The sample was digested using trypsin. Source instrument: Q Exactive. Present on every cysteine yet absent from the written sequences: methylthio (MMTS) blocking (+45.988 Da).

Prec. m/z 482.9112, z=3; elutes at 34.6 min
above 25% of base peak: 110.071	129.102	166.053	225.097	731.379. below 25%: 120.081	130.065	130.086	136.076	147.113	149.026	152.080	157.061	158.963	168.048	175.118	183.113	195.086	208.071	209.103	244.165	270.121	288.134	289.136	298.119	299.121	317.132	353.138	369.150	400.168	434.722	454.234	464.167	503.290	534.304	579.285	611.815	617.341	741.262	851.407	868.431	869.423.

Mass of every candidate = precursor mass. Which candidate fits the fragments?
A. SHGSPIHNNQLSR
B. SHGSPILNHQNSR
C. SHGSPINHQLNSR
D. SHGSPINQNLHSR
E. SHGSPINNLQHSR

It's A: SHGSPIHNNQLSR. Tally of matched b and y ions: 10 for A, 7 for B, 8 for C, 7 for D and 7 for E.

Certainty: 0.99
Assignments: [(110.071, "H immonium"), (175.118, "y1"), (225.097, "b2"), (369.150, "b4"), (434.722, "y7(2+)"), (503.290, "y4"), (579.285, "b6"), (611.815, "y11(2+)"), (617.341, "y5"), (731.379, "y6"), (851.407, "y7-NH3"), (868.431, "y7")]